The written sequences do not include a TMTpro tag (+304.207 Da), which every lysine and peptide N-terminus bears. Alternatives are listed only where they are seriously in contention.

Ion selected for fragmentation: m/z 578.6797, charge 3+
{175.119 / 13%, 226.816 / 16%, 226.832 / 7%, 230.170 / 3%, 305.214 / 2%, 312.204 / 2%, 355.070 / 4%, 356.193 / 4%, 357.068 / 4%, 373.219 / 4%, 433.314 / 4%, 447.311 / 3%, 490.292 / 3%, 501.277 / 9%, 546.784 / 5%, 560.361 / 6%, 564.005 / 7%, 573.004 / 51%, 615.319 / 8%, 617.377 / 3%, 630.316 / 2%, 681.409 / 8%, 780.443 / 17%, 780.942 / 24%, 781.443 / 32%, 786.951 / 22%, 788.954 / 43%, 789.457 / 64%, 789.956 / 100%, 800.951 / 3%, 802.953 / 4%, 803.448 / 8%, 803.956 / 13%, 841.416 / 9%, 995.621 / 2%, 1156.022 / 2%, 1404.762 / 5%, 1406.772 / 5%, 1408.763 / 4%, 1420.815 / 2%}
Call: RKPENQPTR, probability 99%
PTMs: only the fixed ones | Elemental formula: C62[13C]14H130N20[15N]4O21 | Error: -1.2 ppm | Intensity explained: 23% | Neutral mass: 1733.017 Da | Residues whose order the peaks leave open: R1-K2, P3-E4, P7-T8
Fragment matches:
{175.119 / 13% <y1>, 226.816 / 16% <unassigned>, 226.832 / 7% <unassigned>, 230.170 / 3% <unassigned>, 305.214 / 2% <whole tag>, 312.204 / 2% <unassigned>, 355.070 / 4% <unassigned>, 356.193 / 4% <y3-NH3>, 357.068 / 4% <unassigned>, 373.219 / 4% <y3>, 433.314 / 4% <a1>, 447.311 / 3% <b2^2>, 490.292 / 3% <unassigned>, 501.277 / 9% <y4>, 546.784 / 5% <unassigned>, 560.361 / 6% <b4^2>, 564.005 / 7% <unassigned>, 573.004 / 51% <prec-NH3^3>, 615.319 / 8% <y5>, 617.377 / 3% <b5^2>, 630.316 / 2% <unassigned>, 681.409 / 8% <b6^2>, 780.443 / 17% <unassigned>, 780.942 / 24% <unassigned>, 781.443 / 32% <unassigned>, 786.951 / 22% <unassigned>, 788.954 / 43% <unassigned>, 789.457 / 64% <unassigned>, 789.956 / 100% <unassigned>, 800.951 / 3% <unassigned>, 802.953 / 4% <unassigned>, 803.448 / 8% <unassigned>, 803.956 / 13% <unassigned>, 841.416 / 9% <y7>, 995.621 / 2% <unassigned>, 1156.022 / 2% <unassigned>, 1404.762 / 5% <unassigned>, 1406.772 / 5% <unassigned>, 1408.763 / 4% <unassigned>, 1420.815 / 2% <unassigned>}

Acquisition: Digestion enzyme: trypsin. Instrument = Orbitrap Fusion Lumos.